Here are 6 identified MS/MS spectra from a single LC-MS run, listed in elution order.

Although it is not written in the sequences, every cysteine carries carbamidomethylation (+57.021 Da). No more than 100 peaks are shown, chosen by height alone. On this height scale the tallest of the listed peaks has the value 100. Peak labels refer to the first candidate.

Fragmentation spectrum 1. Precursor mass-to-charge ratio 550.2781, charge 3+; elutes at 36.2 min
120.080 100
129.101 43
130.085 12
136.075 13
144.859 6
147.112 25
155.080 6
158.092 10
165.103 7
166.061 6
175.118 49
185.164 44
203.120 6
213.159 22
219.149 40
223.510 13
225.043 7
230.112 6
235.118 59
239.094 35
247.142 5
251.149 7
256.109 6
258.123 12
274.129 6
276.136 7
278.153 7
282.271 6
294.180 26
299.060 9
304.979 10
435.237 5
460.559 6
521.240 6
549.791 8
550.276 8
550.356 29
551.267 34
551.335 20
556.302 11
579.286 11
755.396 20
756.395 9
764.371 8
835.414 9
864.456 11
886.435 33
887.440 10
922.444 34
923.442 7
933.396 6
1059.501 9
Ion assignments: imm(F) at 120.080; y(1)-NH3 at 158.092; y(1) at 175.118; y(3)²⁺ at 203.120; a(2) at 219.149; b(2) at 247.142; y(10)-H2O²⁺ at 521.240; y(5) at 579.286; y(7) at 764.371; y(8) at 835.414; y(9) at 922.444; y(9) iso1 at 923.442; y(10) at 1059.501
Best match: VFQTLHSAGQSSMVR picked at isotope +1
Probability: 99%
Not ruled out: none found
Modified residues: none | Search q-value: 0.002

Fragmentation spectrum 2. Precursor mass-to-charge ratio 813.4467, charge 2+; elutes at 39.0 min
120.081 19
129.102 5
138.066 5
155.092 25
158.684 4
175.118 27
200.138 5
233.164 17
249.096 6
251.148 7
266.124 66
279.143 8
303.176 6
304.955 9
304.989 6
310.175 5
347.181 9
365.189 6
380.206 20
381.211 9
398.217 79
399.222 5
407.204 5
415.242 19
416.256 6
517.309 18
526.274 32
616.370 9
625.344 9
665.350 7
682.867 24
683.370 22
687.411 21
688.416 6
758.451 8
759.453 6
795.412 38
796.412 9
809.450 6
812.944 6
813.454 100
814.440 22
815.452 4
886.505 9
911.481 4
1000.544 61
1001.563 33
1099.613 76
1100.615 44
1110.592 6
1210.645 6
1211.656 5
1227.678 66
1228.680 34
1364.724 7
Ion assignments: imm(F) at 120.081; y(1) at 175.118; a(2) at 233.164; internal IH at 251.148; internal HQ at 266.124; y(2) at 303.176; internal HQV at 365.189; b(3)-H2O at 380.206; b(3)-H2O iso1 at 381.211; b(3) at 398.217; b(3) iso1 at 399.222; y(3) at 416.256; y(4) at 517.309; b(4) at 526.274; y(5) at 616.370; b(5) at 625.344; y(12)²⁺ at 682.867; y(12)²⁺ iso1 at 683.370; y(6) at 687.411; y(6) iso1 at 688.416; y(7) at 758.451; y(7) iso1 at 759.453; parent²⁺ at 812.944; y(8) at 886.505; y(9) at 1000.544; y(10) at 1099.613; y(10) iso1 at 1100.615; y(11)-NH3 at 1210.645; y(11)-NH3 iso1 at 1211.656; y(11) at 1227.678; y(11) iso1 at 1228.680; y(12) at 1364.724
Best match: FIHQVNQAAVTIQR picked at isotope +1
Probability: 99%
Not ruled out: none found
Modified residues: none | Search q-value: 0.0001

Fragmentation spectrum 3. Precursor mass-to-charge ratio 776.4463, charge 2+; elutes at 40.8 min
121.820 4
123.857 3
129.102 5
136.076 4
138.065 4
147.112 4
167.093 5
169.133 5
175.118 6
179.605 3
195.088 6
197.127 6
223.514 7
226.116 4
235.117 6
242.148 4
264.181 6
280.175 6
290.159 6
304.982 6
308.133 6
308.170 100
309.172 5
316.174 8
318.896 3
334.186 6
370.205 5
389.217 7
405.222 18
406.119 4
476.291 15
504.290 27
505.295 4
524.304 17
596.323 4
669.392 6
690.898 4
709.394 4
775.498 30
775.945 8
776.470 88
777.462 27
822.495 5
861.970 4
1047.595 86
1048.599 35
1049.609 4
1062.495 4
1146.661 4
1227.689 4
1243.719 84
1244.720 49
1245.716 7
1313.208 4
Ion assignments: internal GH-CO at 167.093; internal PV-CO at 169.133; y(1) at 175.118; internal GH at 195.088; internal PV at 197.127; internal PQ at 226.116; internal HP at 235.117; internal QI at 242.148; a(3) at 280.175; b(3)-H2O at 290.159; b(3) at 308.170; b(3) iso1 at 309.172; internal HPV at 334.186; b(4) at 405.222; b(5) at 504.290; b(5) iso1 at 505.295; y(9)²⁺ at 524.304; y(5) at 596.323; y(12)²⁺ at 690.898; parent²⁺ at 775.945; y(7) at 822.495; y(9) at 1047.595; y(9) iso1 at 1048.599; y(9) iso2 at 1049.609; y(10) at 1146.661; y(11) at 1243.719; y(11) iso1 at 1244.720; y(11) iso2 at 1245.716
Best match: IGHPVPQIILNHGR picked at isotope +1
Probability: 99%
Not ruled out: none found
Modified residues: none | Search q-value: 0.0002

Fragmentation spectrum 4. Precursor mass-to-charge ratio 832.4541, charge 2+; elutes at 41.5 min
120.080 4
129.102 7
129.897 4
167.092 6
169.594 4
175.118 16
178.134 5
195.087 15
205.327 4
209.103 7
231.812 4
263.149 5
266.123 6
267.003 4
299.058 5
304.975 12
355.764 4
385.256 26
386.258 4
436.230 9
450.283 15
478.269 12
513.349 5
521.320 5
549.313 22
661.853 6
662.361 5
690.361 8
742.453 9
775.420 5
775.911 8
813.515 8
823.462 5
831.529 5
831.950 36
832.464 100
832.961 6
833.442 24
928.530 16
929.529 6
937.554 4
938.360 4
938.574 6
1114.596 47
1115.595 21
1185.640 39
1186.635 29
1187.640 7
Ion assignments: internal GH-CO at 167.092; y(1) at 175.118; internal GH at 195.087; internal HA at 209.103; internal GHA at 266.123; y(3) at 385.256; y(3) iso1 at 386.258; a(5) at 450.283; b(5) at 478.269; y(4) at 513.349; a(6) at 521.320; b(6) at 549.313; y(11)²⁺ at 661.853; y(12)²⁺ at 690.361; y(6) at 742.453; y(14)²⁺ at 775.420; parent²⁺ at 831.950; y(7) at 928.530; y(7) iso1 at 929.529; y(9) at 1114.596; y(9) iso1 at 1115.595; y(10) at 1185.640; y(10) iso1 at 1186.635; y(10) iso2 at 1187.640
Best match: IGIGHAGEWTQKPLR picked at isotope +1
Probability: 99%
Not ruled out: none found
Modified residues: none | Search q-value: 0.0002

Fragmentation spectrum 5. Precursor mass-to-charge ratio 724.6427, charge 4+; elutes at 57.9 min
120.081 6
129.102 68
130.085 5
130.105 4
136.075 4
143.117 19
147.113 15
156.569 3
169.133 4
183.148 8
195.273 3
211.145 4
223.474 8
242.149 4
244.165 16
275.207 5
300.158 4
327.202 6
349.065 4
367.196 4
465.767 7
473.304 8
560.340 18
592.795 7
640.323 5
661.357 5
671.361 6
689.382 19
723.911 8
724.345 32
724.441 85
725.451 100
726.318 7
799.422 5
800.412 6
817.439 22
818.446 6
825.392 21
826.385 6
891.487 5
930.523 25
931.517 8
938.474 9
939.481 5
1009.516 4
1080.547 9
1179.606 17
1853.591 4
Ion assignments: y(1)-H2O at 129.102; y(1)-NH3 at 130.085; y(1)-H2O iso1 at 130.105; a(2) at 143.117; y(1) at 147.113; internal PL-CO at 183.148; internal PL at 211.145; internal LQ at 242.149; y(2) at 275.207; b(3) at 300.158; internal PTK at 327.202; y(8)²⁺ at 465.767; y(4) at 473.304; y(5) at 560.340; y(6) at 689.382; b(7) at 726.318; y(7)-H2O at 799.422; y(7)-NH3 at 800.412; y(7) at 817.439; y(7) iso1 at 818.446; b(8) at 825.392; y(8) at 930.523; b(9) at 938.474; b(9) iso1 at 939.481; b(10) at 1009.516; b(11) at 1080.547; b(12) at 1179.606
Best match: AVEMHSAVIAAVKPLSSSSVLQESPTKK picked at isotope +1
Probability: 99%
Not ruled out: none found
Modified residues: none | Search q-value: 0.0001

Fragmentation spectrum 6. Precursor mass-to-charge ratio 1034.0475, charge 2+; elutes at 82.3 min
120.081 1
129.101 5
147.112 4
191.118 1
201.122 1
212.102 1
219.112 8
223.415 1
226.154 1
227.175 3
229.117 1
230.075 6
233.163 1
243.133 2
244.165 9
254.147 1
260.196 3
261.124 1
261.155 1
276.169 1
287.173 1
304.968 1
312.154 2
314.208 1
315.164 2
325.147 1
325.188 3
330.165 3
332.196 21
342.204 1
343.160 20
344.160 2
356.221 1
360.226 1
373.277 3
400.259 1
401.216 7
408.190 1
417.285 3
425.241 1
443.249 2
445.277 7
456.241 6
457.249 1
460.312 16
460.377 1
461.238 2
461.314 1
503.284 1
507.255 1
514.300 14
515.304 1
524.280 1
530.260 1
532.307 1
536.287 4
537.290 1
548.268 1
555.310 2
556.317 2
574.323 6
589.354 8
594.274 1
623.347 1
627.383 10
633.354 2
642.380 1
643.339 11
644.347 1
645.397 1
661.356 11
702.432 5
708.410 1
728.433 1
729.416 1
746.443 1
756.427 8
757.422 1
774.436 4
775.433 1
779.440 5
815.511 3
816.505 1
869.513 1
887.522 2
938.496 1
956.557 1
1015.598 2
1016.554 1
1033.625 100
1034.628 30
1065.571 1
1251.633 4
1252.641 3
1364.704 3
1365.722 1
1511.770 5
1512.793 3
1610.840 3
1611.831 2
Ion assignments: imm(F) at 120.081; y(1)-H2O at 129.101; y(1) at 147.112; y(2)-H2O at 226.154; b(2) at 230.075; y(2) at 244.165; a(3) at 315.164; b(3)-H2O at 325.147; internal FLA at 332.196; b(3) at 343.160; b(3) iso1 at 344.160; internal IVF at 360.226; internal PYF at 408.190; b(4) at 456.241; b(4) iso1 at 457.249; y(9)-H2O²⁺ at 524.280; b(5) at 555.310; b(5) iso1 at 556.317; y(6) at 779.440; y(9) at 1065.571; y(11) at 1251.633; y(11) iso1 at 1252.641; y(12) at 1364.704; y(13) at 1511.770; y(14) at 1610.840; y(14) iso1 at 1611.831
Best match: NDLIVFLADQSAPYFKPK picked at isotope +1
Probability: 99%
Not ruled out: none found
Modified residues: none | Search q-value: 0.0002

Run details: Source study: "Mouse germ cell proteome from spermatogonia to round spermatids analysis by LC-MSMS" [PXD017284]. In terms of species, the sample is from Mus musculus. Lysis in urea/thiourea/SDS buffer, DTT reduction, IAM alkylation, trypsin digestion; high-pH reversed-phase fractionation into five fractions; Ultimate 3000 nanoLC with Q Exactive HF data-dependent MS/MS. Recorded for this sample: material: male germ cells; fraction: fraction 5. Cleavage enzyme: trypsin. Acquired on Q Exactive HF with HCD.